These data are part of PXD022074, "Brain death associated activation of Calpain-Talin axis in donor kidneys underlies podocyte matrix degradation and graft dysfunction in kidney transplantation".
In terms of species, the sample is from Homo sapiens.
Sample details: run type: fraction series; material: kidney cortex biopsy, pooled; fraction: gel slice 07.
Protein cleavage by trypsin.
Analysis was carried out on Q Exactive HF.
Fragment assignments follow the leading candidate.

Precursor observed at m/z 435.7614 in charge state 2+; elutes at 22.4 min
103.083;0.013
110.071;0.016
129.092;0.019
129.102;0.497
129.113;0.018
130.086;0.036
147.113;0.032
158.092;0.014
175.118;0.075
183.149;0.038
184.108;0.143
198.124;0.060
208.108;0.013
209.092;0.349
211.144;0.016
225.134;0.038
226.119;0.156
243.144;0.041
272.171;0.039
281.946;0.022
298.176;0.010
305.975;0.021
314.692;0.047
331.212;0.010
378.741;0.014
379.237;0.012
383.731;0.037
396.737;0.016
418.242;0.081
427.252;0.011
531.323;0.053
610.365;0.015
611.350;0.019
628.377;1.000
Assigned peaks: 175.12 [y1], 331.21 [y3], 418.24 [y4], 531.32 [y5], 628.38 [y6], 314.69 [y6++], 378.74 [y7++], 243.14 [b2], 158.09 [y1-NH3], 610.37 [y6-H2O], 611.35 [y6-NH3], 225.13 [b2-H2O], 226.12 [b2-NH3], 427.25 [parent-NH3++], 183.15 [int(PL-CO)], 211.14 [int(PL)], 298.18 [int(PLS)], 129.11 [Imm-R]
Best candidate: NKPLSVGR
Certainty: 99%
Modified residues: none; Chemical formula: C37H67N13O11; Matched intensity: 56%; Bond coverage: 6 of 7; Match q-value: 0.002; Protein's organism: Homo sapiens; Neutral mass: 869.508 Da; Order not shown by the fragments: V6-G7